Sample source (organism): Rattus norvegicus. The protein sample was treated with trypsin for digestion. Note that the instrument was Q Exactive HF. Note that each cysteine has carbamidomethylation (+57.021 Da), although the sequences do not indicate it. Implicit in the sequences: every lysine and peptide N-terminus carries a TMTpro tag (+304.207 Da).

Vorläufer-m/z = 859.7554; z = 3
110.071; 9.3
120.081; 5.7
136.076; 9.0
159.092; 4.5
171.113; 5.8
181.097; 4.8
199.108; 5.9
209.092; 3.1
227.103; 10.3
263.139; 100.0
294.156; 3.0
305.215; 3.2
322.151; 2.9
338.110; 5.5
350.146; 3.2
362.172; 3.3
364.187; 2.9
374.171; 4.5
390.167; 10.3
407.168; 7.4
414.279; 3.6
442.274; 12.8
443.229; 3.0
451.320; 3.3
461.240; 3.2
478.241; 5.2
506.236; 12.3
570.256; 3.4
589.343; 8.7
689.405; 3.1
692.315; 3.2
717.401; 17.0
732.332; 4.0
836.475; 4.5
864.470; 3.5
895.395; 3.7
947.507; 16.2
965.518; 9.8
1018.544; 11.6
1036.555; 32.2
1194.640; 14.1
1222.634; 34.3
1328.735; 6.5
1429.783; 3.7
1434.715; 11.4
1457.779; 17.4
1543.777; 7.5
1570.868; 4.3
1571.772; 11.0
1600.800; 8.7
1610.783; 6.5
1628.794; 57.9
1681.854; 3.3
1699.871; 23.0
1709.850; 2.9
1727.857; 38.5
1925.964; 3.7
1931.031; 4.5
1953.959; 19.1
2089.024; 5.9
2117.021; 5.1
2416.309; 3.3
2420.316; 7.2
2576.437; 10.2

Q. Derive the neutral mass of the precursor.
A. Computed: 2576.244 Da. Method: (m/z − 1.00728) × 3.

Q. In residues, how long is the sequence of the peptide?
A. The peptide is 19 residues long.

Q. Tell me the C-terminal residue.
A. Phenylalanine, F.

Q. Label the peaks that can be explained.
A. 110.071 immonium H; 120.081 immonium F; 136.076 immonium Y; 159.092 immonium W; 171.113 PT-CO internal; 181.097 PT-H2O internal; 199.108 PT internal; 209.092 PE-H2O internal; 227.103 PE internal; 263.139 y2; 294.156 HGV internal; 305.215 cleaved tag; 350.146 PDH internal; 362.172 YPT internal; 364.187 y3; 390.167 PEY internal; 407.168 PDHG internal; 414.279 a1; 442.274 b1; 443.229 y4-H2O; 461.240 y4; 506.236 PDHGV internal; 589.343 b2; 689.405 a3; 717.401 b3; 836.475 a4; 864.470 b4; 947.507 b5-H2O; 965.518 b5; 1018.544 b6-H2O; 1036.555 b6; 1194.640 a7; 1222.634 b7; 1434.715 b9; 1543.777 a10; 1571.772 b10; 1600.800 a11; 1610.783 b11-H2O; 1628.794 b11; 1699.871 a12; 1709.850 b12-H2O; 1727.857 b12; 1925.964 a14; 1953.959 b14; 2089.024 a15; 2117.021 b15

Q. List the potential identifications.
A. HFQFTAWPDHGVPEYPTPF [0.99]